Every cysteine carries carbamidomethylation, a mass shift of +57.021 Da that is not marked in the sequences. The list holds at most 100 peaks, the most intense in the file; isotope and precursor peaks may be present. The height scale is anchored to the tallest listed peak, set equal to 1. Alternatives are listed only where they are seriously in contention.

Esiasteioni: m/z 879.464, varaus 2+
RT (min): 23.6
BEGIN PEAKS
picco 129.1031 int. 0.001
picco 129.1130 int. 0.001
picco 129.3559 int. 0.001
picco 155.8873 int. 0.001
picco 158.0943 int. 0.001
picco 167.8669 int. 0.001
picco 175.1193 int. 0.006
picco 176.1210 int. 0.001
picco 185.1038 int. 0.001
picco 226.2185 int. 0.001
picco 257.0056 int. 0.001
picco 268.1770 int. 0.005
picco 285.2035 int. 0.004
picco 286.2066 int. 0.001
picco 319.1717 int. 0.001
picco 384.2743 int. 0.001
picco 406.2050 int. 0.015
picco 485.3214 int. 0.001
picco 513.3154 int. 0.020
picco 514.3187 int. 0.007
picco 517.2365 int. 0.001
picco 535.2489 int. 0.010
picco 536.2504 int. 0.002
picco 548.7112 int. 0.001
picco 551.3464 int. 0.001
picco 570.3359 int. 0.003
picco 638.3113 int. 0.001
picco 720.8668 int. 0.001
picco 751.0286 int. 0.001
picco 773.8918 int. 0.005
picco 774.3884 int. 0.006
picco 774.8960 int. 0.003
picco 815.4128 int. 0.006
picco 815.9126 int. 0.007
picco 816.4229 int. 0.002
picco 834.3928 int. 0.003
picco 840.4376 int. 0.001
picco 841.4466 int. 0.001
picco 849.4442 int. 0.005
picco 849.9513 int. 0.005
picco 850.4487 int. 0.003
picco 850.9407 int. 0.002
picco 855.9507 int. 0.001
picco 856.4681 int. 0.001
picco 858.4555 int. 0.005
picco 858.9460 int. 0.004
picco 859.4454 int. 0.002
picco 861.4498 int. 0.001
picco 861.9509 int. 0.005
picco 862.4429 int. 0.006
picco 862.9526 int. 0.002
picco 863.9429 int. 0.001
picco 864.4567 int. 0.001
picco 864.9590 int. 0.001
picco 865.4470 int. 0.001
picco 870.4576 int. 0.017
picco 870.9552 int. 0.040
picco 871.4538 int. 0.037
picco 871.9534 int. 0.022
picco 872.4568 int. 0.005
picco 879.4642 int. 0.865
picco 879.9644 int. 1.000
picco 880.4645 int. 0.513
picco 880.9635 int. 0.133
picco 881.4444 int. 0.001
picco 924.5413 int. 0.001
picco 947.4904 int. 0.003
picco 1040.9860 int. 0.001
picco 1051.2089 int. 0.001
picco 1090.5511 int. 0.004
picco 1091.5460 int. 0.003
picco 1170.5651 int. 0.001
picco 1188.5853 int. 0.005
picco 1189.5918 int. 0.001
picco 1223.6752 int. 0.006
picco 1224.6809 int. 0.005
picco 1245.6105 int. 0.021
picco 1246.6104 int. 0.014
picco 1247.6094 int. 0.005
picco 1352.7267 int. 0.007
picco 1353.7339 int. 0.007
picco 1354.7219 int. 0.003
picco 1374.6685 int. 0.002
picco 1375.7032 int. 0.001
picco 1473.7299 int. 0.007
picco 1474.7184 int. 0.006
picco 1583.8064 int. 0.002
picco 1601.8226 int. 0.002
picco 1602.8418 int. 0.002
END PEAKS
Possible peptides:
* KRVEGPGSLGLEESGSR 99%
Calculated mass: 1756.9068 Da
Explained intensity: 97%
Observed mass: 1756.913 Da
Assignments: immonium R at 129.11, y1-NH3 at 158.09, y1 at 175.12, y1 iso1 at 176.12, b2-NH3 at 268.18, b2 at 285.20, b2 iso1 at 286.21, y3 at 319.17, b3 at 384.27, y4 at 406.21, a4 at 485.32, b4 at 513.32, b4 iso1 at 514.32, y5-H2O at 517.24, y5 at 535.25, y5 iso1 at 536.25, b5 at 570.34, y16++ at 815.41, y16++ iso1 at 815.91, y8 at 834.39, precursor-H2O++ at 870.46, precursor-NH3++ at 870.96, precursor-NH3++ iso1 at 871.45, precursor-NH3++ iso2 at 871.95, precursor-NH3++ iso3 at 872.46, precursor++ at 879.46, precursor++ iso1 at 879.96, precursor++ iso2 at 880.46, precursor++ iso3 at 880.96, b9 at 924.54, y9 at 947.49, y12-H2O at 1170.57, y12 at 1188.59, y12 iso1 at 1189.59, b12 at 1223.68, b12 iso1 at 1224.68, y13 at 1245.61, y13 iso1 at 1246.61, y13 iso2 at 1247.61, b13 at 1352.73, b13 iso1 at 1353.73, y14 at 1374.67, y15 at 1473.73, b16 at 1583.81

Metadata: The specimen is from Homo sapiens. The peptides result from digestion with trypsin. These are HCD spectra.